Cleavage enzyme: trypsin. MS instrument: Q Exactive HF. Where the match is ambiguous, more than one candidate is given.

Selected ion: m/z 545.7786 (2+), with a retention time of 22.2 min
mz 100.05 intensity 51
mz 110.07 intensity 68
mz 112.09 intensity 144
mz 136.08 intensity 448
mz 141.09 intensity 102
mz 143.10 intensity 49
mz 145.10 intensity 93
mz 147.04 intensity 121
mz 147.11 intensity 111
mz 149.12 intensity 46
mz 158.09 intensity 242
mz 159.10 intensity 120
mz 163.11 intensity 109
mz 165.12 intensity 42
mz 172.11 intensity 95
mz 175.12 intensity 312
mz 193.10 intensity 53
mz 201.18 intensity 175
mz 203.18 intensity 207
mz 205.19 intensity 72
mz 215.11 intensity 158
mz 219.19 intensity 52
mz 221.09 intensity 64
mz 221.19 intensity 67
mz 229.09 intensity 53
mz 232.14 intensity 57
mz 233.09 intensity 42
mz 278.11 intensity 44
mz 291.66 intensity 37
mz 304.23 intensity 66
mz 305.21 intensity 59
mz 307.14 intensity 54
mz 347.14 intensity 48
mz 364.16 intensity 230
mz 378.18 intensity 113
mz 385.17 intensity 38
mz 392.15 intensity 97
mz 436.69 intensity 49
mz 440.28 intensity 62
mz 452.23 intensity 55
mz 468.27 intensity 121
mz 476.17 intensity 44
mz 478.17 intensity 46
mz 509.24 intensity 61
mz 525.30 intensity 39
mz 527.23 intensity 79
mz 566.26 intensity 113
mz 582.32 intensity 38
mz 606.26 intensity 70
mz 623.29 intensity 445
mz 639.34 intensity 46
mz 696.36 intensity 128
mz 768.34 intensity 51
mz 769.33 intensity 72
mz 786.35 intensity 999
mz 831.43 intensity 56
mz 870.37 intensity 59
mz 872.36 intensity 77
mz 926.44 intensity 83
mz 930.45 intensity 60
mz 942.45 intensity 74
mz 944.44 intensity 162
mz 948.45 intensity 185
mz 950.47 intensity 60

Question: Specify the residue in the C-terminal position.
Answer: The residue is arginine (R).

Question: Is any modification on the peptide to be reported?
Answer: Affirmative: an iTRAQ 8-plex tag on the N-terminus.

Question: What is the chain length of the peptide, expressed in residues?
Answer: The peptide is 8 residues long.

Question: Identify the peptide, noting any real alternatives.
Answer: (itraq8)-YGGGGYGR, confident

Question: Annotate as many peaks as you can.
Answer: 136.08 Imm-Y; 623.29 y7+; 175.12 y1+; 158.09 y1-NH3+; 215.11 y2-NH3+; 112.09 Imm-R-NH3; 696.36 b5+; 468.27 b1+; 566.26 y6+; 378.18 y3-NH3+; 606.26 y7-NH3+; 440.28 a1+; 509.24 y5+; 305.21 cleaved tag; 232.14 y2+; 452.23 y4+; 229.09 int. GGGG; 639.34 b4+; 278.11 int. GGY; 525.30 b2+; 582.32 b3+